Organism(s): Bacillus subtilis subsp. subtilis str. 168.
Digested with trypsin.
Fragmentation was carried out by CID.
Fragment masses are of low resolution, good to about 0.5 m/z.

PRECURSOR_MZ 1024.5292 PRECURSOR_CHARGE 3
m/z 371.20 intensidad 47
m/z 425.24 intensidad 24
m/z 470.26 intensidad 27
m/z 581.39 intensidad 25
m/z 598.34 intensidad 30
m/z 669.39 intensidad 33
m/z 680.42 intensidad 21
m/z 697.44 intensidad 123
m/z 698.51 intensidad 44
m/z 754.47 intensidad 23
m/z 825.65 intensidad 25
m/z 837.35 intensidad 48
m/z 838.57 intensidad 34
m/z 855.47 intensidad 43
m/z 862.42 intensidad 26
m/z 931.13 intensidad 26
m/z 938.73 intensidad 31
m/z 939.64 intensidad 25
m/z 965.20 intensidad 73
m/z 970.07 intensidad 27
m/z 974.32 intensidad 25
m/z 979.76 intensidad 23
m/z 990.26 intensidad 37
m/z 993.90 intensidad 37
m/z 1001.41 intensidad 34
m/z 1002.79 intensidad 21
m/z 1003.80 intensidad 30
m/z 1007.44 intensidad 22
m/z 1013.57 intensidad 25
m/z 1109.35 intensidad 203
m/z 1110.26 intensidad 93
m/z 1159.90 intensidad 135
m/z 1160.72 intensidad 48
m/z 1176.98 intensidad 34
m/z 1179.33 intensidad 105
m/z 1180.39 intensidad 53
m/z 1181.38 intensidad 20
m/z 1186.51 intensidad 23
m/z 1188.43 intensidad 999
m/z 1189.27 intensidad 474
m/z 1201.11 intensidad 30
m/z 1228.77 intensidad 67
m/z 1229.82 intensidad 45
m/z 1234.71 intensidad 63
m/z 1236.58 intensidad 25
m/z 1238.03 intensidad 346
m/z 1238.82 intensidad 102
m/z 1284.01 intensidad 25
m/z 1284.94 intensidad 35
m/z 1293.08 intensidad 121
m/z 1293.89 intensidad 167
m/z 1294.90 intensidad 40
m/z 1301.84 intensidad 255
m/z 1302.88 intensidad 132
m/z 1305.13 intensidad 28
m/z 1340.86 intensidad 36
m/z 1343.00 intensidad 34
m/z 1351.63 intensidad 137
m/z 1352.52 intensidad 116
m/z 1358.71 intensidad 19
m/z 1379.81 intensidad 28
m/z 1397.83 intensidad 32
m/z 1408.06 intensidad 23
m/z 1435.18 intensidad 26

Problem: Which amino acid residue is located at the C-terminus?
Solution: Lysine, i.e. K.

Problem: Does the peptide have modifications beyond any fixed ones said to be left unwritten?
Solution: Modifications to report: none.

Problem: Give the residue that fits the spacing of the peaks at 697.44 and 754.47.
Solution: The observed gap, 57.03, agrees with the residue mass of glycine (G), 57.02.

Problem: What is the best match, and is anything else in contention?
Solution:
* AGEIVQVGTPDEILRNPANEFVEEFIGK [very high]

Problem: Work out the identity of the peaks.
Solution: 1188.43 y21^2+, 1238.03 y22^2+, 1301.84 y23^2+, 1109.35 y19^2+, 1351.63 y24^2+, 1159.90 y20^2+, 697.44 b7, 1293.08 y23-H2O^2+ or y23-NH3^2+, 1179.33 y21-H2O^2+, 371.20 b4, 698.51 b7 isotope, 855.47 b9, 938.73 y16^2+, 598.34 b6, 1379.81 y12, 470.26 b5, 931.13 b18^2+, 581.39 b6-NH3, 754.47 b8, 680.42 b7-NH3